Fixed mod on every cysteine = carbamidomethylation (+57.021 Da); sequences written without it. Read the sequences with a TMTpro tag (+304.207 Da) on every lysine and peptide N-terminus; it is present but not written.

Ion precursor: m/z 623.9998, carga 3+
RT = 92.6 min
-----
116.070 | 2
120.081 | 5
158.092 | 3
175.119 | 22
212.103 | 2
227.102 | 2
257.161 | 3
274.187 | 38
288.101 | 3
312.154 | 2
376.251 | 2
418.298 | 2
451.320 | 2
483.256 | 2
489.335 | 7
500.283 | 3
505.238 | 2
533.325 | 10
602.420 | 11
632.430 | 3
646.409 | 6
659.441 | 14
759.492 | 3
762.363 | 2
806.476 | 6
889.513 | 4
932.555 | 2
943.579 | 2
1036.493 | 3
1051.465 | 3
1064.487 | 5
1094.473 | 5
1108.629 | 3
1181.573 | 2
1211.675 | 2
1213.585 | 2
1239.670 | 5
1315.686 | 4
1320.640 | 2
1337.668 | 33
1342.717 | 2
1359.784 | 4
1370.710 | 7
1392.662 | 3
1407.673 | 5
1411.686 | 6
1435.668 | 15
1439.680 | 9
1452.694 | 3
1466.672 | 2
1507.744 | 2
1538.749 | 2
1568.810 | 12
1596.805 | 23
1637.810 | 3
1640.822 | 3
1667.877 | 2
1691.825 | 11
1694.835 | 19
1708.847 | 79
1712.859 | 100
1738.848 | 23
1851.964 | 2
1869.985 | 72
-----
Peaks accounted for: nothing assigned
Match: not identified
Precursor neutral mass: 1868.978 Da

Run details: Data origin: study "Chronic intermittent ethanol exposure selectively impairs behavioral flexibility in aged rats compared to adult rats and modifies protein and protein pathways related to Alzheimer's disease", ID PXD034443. The sample analysed here came from Rattus norvegicus. Recorded for this sample: material: hippocampus; time: aged (70 weeks old at start); tmt mix: ethanol gavage and water gavage rats; fraction: 12. The protease here was trypsin. MS/MS acquired on Q Exactive HF.